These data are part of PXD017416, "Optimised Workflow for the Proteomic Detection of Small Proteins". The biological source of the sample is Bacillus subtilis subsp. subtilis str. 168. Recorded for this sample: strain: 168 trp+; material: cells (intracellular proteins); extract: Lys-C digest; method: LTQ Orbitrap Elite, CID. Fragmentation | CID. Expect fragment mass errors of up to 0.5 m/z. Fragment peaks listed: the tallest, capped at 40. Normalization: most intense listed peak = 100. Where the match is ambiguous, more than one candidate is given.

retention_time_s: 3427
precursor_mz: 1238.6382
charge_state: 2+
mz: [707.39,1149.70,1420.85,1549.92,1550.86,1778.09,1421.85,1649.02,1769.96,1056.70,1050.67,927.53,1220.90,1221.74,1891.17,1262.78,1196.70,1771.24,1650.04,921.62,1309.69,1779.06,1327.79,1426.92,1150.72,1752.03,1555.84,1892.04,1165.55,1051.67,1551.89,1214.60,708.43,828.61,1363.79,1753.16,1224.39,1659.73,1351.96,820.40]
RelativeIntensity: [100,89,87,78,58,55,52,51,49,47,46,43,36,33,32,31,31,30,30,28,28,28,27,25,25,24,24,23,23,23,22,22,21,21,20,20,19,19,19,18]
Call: [+57.0215]-AKDDVIEVEGTIVETLPNAMFK
How sure: very low
Runners-up: AKD[+57.0215]DVIEVEGTIVETLPNAMFK [very low]; AKDD[+57.0215]VIEVEGTIVETLPNAMFK [very low]; AK[+57.0215]DDVIEVEGTIVETLPNAMFK [very low]
Measured neutral mass: 2475.262 Da
Ions assigned (first sequence): 707.39 y6; 820.40 y7 +L; 921.62 y8 +T; 1050.67 y9 +E; 1149.70 y10 +V; 1262.78 y11 +I; 1363.79 y12 +T; 1420.85 y13 +G; 1549.92 y14 +E; 1649.02 y15 +V; 1778.09 y16 +E; 1891.17 y17 +I; 828.61 b7; 927.53 b8 +V; 1056.70 b9 +E; 1214.60 b11 +GT; 1327.79 b12 +I; 1426.92 b13 +V; 1555.84 b14 +E; 1769.96 b16 +TL; 1196.70 b11-18; 1309.69 b12-18; 1752.03 b16-18; 708.43 y6 isotope; 1051.67 y9 isotope; 1150.72 y10 isotope; 1421.85 y13 isotope; 1550.86 y14 isotope; 1650.04 y15 isotope; 1753.16 b16-18 isotope; 1779.06 y16 isotope; 1892.04 y17 isotope